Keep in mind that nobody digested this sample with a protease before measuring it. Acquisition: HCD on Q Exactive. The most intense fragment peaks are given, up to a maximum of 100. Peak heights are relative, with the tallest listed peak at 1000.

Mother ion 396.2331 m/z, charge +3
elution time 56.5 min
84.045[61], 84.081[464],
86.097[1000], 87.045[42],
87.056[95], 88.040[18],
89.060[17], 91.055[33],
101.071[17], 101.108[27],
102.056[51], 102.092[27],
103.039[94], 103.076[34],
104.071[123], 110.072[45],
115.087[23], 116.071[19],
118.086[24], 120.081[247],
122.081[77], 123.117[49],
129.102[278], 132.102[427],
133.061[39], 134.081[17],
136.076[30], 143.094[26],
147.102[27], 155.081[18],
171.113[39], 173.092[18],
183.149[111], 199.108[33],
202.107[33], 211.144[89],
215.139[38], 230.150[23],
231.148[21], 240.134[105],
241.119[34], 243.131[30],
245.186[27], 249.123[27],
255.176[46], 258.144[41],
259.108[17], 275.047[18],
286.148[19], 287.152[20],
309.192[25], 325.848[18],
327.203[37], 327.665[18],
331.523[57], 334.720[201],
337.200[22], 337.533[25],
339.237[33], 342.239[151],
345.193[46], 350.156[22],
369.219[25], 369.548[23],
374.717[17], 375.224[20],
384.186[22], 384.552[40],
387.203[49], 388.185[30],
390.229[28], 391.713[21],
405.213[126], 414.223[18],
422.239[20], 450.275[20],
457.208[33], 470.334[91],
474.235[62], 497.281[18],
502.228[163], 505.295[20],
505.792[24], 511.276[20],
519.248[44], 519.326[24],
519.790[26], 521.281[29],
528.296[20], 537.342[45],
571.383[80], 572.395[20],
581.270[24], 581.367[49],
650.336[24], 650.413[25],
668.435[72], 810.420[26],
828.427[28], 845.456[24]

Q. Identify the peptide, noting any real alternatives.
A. KEFNPTKPLL (prob. 99%)

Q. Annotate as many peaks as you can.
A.
- imm. L/I, 86.097
- imm. K-17, 84.081
- y1, 132.102
- imm. F, 120.081
- y6(2+), 334.720
- b4-17, 502.228
- y3, 342.239
- b3, 405.213
- PL-28 internal, 183.149
- b2-18, 240.134
- imm. N, 87.056
- y4, 470.334
- PL internal, 211.144
- y5, 571.383
- y6, 668.435
- imm. E-18, 84.045
- imm. E, 102.056
- b3-18, 387.203
- PTKPL internal, 537.342
- b2, 258.144
- PT-28 internal, 171.113
- PTK internal, 327.203
- b2-17, 241.119
- PT internal, 199.108
- KPL internal, 339.237
- b3-17, 388.185
- y9-17(2+), 521.281
- b7-17, 828.427
- precursor-18(3+), 390.229
- y2, 245.186
- a1, 101.108
- PTK-18 internal, 309.192
- b7, 845.456
- a2, 230.150
- b9(2+), 528.296
- b7-18(2+), 414.223

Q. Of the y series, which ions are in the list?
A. y1, y2, y3, y4, y5 and y6.

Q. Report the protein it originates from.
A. Ataxin-2-like protein (ATXN2L, Q8WWM7), residues 664 to 673.